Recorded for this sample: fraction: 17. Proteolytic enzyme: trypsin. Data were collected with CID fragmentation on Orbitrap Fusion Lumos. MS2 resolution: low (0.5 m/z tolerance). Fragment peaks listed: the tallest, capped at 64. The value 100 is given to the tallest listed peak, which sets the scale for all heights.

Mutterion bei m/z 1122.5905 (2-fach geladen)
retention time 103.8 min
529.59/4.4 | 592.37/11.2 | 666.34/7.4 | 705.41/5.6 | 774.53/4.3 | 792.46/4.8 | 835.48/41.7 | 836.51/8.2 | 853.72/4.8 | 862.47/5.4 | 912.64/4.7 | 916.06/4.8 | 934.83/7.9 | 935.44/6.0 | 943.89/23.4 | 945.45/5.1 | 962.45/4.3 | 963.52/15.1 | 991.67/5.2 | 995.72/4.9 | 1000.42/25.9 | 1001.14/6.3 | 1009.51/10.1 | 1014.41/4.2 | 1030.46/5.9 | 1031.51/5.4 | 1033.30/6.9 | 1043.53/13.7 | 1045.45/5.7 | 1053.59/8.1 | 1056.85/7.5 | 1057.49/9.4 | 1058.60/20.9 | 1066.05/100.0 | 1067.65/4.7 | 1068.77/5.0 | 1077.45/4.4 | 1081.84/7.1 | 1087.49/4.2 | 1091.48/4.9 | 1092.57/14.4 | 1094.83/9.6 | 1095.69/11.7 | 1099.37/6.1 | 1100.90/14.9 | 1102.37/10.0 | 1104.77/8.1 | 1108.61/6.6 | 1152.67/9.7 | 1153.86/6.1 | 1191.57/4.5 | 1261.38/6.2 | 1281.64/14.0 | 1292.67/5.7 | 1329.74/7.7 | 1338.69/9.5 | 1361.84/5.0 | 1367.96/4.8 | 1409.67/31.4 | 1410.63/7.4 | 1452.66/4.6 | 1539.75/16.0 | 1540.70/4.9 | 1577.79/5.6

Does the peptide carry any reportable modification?
Yes (a TMT 6/10/11-plex tag on the N-terminus, carbamidomethylation on C7 and a TMT 6/10/11-plex tag on K18).

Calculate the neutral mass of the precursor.
Evaluating 2 × (m/z − 1.00728) gives 2243.166 Da.

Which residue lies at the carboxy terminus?
Lysine (K).

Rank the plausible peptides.
[TMT6plex]-GFSAISC[Carbamidomethyl]TVEGAPASFGK[TMT6plex]
Confidence: very strong

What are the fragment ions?
592.37: b4, 705.41: b5, 774.53: b6-H2O, 792.46: b6, 835.48: y6, 836.51: y6 isotope, 862.47: y15²⁺, 945.45: y8-H2O, 963.52: y8, 1053.59: b8, 1092.57: y9, 1152.67: b9, 1153.86: b9 isotope, 1191.57: y10, 1281.64: b10, 1292.67: y11, 1338.69: b11, 1409.67: b12, 1410.63: b12 isotope, 1452.66: y12, 1539.75: y13, 1540.70: y13 isotope, 1577.79: b14

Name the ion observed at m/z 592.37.
m/z 592.37 is assigned as b4, that is, the first 4 residues (GFSA), charge 1+.

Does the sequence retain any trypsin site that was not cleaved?
No missed cleavages.